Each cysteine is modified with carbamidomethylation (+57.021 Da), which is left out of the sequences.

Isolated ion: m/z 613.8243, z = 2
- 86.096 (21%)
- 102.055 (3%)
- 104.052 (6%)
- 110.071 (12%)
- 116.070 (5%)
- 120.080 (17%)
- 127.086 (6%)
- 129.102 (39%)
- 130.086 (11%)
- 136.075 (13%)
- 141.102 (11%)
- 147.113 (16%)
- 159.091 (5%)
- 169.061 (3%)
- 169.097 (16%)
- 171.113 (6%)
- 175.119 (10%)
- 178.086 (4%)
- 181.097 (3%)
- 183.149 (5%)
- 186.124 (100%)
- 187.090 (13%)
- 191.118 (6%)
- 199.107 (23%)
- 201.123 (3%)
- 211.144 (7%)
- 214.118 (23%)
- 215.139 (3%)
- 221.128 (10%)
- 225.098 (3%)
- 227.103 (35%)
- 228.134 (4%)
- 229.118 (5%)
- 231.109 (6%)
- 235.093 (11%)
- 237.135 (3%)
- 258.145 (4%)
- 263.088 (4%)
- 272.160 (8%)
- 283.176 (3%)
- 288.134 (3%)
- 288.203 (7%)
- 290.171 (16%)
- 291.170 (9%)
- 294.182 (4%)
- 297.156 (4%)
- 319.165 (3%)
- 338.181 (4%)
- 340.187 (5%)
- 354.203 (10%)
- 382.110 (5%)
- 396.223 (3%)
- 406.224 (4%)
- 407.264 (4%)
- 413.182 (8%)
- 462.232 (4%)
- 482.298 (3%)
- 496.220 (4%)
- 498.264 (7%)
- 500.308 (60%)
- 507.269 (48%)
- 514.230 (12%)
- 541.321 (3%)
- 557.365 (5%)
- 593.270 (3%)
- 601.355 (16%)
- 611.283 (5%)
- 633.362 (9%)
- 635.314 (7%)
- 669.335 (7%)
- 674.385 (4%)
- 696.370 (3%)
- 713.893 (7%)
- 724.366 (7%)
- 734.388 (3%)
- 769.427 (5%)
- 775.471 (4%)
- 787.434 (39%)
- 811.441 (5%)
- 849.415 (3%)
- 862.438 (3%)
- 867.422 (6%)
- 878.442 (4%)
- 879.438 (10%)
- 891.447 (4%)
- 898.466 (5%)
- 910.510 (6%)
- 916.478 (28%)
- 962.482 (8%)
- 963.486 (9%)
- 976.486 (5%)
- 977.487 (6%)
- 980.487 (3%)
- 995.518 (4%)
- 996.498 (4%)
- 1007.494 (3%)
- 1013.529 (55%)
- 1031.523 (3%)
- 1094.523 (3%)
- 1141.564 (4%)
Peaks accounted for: [(147.113, "y1 +K"), (290.171, "y2 +E[Methyl]"), (500.308, "y4 +PI"), (601.355, "y5 +T"), (787.434, "y6 +W"), (916.478, "y7 +E"), (1013.529, "y8 +P"), (507.269, "y8^2"), (214.118, "b2 +NV"), (129.102, "y1-H2O"), (130.086, "y1-NH3"), (272.160, "y2-H2O"), (482.298, "y4-H2O"), (769.427, "y6-H2O"), (898.466, "y7-H2O"), (995.518, "y8-H2O"), (996.498, "y8-NH3"), (498.264, "y8-H2O^2"), (186.124, "a2"), (283.176, "a3"), (171.113, "int. TP-CO"), (181.097, "int. TP-H2O"), (183.149, "int. PI-CO"), (199.107, "int. TP"), (211.144, "int. PI"), (227.103, "int. PE"), (288.134, "int. WT"), (354.203, "int. PIE[Methyl]"), (413.182, "int. PEW"), (514.230, "int. PEWT"), (611.283, "int. PEWTP"), (724.366, "int. PEWTPI"), (86.096, "immonium L/I"), (102.055, "immonium E"), (159.091, "immonium W")]
First choice: NVPEWTPIE[Methyl]K
Reliability: 0.90
Alternatives: none found
Chemical formula: C57H87N13O17
Calculated mass: 1225.6343 Da
Precursor mass error: -0.2 ppm
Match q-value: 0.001
Neutral mass: 1225.634 Da
Residues the ladder does not order: N1-V2, P7-I8

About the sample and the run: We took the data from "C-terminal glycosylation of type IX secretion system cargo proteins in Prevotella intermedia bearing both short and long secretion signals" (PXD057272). Derived from Prevotella intermedia ATCC 25611 = DSM 20706. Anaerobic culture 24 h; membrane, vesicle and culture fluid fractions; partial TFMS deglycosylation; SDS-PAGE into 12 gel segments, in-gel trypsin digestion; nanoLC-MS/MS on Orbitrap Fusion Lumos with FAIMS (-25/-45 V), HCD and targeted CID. Recorded for this sample: strain: ATCC 25611; medium: brain-heart infusion and tryptic soy broth with hemin, vitamin K and cysteine; time: 24 h growth. Proteins were digested with trypsin. Mass spectrometer used: Orbitrap Fusion Lumos.